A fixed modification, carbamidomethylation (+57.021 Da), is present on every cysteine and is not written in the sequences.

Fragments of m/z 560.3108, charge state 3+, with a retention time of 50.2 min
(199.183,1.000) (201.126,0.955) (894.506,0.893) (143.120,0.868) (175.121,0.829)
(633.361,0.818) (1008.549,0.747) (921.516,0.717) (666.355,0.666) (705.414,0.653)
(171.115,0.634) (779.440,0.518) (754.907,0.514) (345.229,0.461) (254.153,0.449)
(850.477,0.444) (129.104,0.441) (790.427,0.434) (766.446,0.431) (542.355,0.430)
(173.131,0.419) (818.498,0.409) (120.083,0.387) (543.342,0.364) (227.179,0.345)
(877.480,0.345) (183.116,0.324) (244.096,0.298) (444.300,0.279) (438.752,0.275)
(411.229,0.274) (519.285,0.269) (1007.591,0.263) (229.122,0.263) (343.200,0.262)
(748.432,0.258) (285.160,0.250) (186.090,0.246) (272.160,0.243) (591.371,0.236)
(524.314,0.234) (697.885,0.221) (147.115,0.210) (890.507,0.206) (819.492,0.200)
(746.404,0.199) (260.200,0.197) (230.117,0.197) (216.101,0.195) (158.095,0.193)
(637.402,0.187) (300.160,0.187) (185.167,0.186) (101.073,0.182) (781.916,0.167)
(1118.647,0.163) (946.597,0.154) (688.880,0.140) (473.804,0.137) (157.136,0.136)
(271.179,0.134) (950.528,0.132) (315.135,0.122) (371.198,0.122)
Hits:
1. VANEFGDKINFVGIR (99%)
Theoretical neutral mass: 1677.8839 Da
Precursor mass error: +15.9 ppm
Bonds covered: 12 of 14
Matched peaks: 175.121 = y1, 345.229 = y3, 444.300 = y4, 591.371 = y5, 705.414 = y6, 818.498 = y7, 946.597 = y8, 473.804 = y8 2+, 1118.647 = y10, 633.361 = y11 2+, 697.885 = y12 2+, 754.907 = y13 2+, 790.427 = y14 2+, 171.115 = b2, 285.160 = b3, 158.095 = y1-NH3, 271.179 = y2-NH3, 688.880 = y12-H2O 2+, 781.916 = y14-NH3 2+, 143.120 = a2, 315.135 = int(ANE), 120.083 = imm(F)

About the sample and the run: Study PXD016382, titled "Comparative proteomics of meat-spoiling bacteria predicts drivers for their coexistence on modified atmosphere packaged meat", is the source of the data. The sample: material: bacterial cells; medium: meat simulation medium; time: exponential growth phase. Digestion of the proteins employed trypsin. Measured on Q Exactive HF-X (HCD).